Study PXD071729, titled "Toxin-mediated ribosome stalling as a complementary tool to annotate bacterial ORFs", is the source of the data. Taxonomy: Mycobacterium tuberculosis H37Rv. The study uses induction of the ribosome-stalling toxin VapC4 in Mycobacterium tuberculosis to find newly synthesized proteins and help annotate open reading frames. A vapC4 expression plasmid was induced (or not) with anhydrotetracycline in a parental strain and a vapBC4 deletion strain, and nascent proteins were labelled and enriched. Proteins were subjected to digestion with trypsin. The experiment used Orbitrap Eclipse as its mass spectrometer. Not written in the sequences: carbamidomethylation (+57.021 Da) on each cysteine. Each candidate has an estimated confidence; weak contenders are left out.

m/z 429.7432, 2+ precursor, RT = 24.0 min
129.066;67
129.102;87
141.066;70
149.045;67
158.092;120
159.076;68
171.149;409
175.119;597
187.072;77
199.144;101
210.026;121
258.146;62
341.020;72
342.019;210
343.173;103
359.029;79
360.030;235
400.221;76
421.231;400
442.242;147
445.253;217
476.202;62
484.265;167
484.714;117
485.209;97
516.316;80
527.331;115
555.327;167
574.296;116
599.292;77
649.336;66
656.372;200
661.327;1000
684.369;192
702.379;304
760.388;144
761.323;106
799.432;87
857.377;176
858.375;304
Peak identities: 175.119 [y1], 516.316 [y4], 702.379 [y6], 343.173 [b3], 442.242 [b4], 555.327 [b5], 684.369 [b6], 158.092 [y1-17], 400.221 [y3-17], 527.331 [a5], 656.372 [a6], 421.231 [precursor-17^2]
Leading candidate: RGEVLER
Confidence: 0.99
Mods: none
Elemental formula: C35H63N13O12
Bonds covered: 5 of 6
Protein match: Probable transcriptional regulatory protein (Rv1167c, O50423)
Taxon: Mycobacterium tuberculosis
Precursor neutral mass: 857.472 Da